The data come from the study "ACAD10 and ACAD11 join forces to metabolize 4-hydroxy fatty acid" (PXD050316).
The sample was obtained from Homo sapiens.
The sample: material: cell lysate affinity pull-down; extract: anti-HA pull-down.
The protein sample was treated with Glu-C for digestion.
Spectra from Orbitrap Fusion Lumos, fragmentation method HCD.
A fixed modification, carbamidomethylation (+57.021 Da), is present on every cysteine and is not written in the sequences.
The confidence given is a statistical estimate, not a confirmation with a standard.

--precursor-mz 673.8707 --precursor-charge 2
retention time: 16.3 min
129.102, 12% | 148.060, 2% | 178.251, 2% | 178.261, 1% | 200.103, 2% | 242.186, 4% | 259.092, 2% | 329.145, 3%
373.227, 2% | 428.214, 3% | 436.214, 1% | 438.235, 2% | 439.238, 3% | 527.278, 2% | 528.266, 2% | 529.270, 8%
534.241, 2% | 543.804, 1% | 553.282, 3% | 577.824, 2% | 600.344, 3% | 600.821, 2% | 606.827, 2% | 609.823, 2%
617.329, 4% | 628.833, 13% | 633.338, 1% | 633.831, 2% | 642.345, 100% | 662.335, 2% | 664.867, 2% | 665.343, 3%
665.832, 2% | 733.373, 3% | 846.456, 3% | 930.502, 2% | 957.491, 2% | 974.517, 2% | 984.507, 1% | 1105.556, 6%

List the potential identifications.
LKMQLAKKEEE, 99%

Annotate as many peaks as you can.
148.060 [y1]; 242.186 [b2]; 259.092 [y2-H2O]; 373.227 [b3]; 534.241 [y4]; 553.282 [y9 2+]; 600.344 [b10 2+]; 617.329 [y10 2+]; 662.335 [y5]; 664.867 [p-H2O 2+]; 733.373 [y6]; 846.456 [y7]; 957.491 [y8-NH3]; 974.517 [y8]; 1105.556 [y9]

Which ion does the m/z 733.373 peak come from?
The ion at m/z 733.373 is y6, corresponding to the last 6 residues (AKKEEE), charge 1+.

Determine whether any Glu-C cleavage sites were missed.
Missed after E9 and E10; count 2.